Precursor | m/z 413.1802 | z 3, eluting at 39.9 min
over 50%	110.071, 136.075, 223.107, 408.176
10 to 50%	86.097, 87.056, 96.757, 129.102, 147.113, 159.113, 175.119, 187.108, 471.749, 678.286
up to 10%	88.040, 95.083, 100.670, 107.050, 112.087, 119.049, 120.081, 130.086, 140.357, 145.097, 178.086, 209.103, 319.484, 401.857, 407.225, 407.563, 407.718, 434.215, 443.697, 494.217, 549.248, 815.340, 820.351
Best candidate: SYTAHEDC(+57.02)VR (confident)
PTMs: carbamidomethylation on C8
Monoisotopic mass: 1236.5193 Da
Precursor error: -0.5 ppm
Backbone bonds with an ion: 7 of 9
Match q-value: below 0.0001
Source protein: CARD domain-containing protein (TRIADDRAFT_32738, B3SBJ1)
Neutral mass: 1236.519 Da
Stretches of unproven order: S1-Y2, C8-V9
Explained peaks: 88.040 imm(D) | 110.071 imm(H) | 112.087 imm(R-NH3) | 136.075 imm(Y) | 175.119 y1 | 209.103 y3-NH3²⁺ | 223.107 a2 | 408.176 y6²⁺ | 434.215 y3 | 443.697 y7²⁺ | 494.217 y8²⁺ | 549.248 y4 | 678.286 y5 | 815.340 y6

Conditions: Sample organism: Trichoplax sp. H2. Digestion: trypsin. Acquisition details: instrument Q Exactive, fragmentation HCD.